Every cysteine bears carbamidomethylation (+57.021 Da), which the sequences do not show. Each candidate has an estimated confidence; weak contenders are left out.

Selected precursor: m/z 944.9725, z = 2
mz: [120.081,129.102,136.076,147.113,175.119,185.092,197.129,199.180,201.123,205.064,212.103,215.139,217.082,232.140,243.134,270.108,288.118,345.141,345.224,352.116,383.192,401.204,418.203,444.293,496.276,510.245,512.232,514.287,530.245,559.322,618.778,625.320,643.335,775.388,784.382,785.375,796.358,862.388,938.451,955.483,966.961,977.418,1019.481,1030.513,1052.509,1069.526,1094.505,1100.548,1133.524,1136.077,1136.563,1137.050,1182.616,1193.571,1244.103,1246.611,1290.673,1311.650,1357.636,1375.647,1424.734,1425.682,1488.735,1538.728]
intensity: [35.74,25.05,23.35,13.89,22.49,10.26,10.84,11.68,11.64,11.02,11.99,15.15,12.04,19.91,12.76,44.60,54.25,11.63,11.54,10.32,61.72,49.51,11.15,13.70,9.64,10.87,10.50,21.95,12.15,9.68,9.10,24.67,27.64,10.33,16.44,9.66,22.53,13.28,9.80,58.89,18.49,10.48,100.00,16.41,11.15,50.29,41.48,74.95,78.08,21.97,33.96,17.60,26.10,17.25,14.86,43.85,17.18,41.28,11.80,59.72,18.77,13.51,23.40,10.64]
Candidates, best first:
1. DATLIEINPM(ox)SEDVLGR: 0.99
Error: +3.0 ppm
Matched intensity: 62%
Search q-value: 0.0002
Protein's organism: Stylophora pistillata
Peak identities: 175.119 is y1 | 232.140 is y2 | 345.224 is y3 | 444.293 is y4 | 559.322 is y5 | 775.388 is y7 | 1019.481 is y9 | 510.245 is y9++ | 1133.524 is y10 | 1246.611 is y11 | 1375.647 is y12 | 1488.735 is y13 | 288.118 is b3 | 401.204 is b4 | 514.287 is b5 | 643.335 is b6 | 955.483 is y9-CH4SO | 1069.526 is y10-CH4SO | 1182.616 is y11-CH4SO | 1311.650 is y12-CH4SO | 1357.636 is y12-H2O | 1424.734 is y13-CH4SO | 270.108 is b3-H2O | 383.192 is b4-H2O | 496.276 is b5-H2O | 625.320 is b6-H2O | 197.129 is TL-H2O internal | 212.103 is NP internal | 215.139 is TL internal | 217.082 is SE internal | 243.134 is IE internal

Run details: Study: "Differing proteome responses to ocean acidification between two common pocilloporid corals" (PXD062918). The sample under study is from Stylophora pistillata. Sample details: material: whole body tissue; treatment: seawater pCO2 ~940 ppm; time: 62 days; medium: seawater at 28 C; method: Q Exactive HF, label-free. Peptides were generated by digestion with trypsin. The fragments were produced by HCD.